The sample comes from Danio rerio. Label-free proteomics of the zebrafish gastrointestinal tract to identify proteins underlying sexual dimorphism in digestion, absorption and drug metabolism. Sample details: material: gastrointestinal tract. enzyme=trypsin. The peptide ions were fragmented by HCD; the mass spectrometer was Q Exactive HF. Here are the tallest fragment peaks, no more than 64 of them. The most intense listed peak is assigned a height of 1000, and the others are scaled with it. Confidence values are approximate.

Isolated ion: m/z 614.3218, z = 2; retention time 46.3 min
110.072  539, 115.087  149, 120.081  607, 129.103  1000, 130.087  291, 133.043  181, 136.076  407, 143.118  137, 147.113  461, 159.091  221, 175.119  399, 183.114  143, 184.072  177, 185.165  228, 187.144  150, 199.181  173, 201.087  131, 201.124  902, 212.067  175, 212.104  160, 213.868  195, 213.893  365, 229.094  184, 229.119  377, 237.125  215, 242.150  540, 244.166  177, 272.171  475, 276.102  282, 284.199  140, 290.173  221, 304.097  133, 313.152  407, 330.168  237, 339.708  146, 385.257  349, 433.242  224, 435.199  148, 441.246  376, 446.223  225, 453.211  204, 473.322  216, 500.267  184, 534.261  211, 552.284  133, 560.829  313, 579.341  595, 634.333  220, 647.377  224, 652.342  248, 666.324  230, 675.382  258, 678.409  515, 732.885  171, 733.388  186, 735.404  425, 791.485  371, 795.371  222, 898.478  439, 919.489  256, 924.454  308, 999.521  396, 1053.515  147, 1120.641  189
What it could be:
1) DITYFDGLRK: 98%
Modifications: none
Calculated mass: 1226.6295 Da
Precursor error: -0.4 ppm
Intensity explained: 32%
Bond coverage: 5 of 9
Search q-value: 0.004
Protein's organism: Danio rerio
Order not fixed by the main ion series: D1-I2, F5-D6, G7-R9
Fragment assignments:
- 129.103: y1-H2O
- 201.124: a2
- 120.081: immonium F
- 147.113: y1
- 898.478: y7
- 735.404: y6
- 136.076: immonium Y
- 999.521: y8
- 229.119: b2
- 130.087: y1-NH3
- 330.168: b3
- 473.322: y4
- 500.267: y8++
Apparently also in the isolation window: HDLSVNEEGSQTISAQK [z=3] - y4 433.242, b4 453.211, y6 647.377, b6 666.324, y9 919.489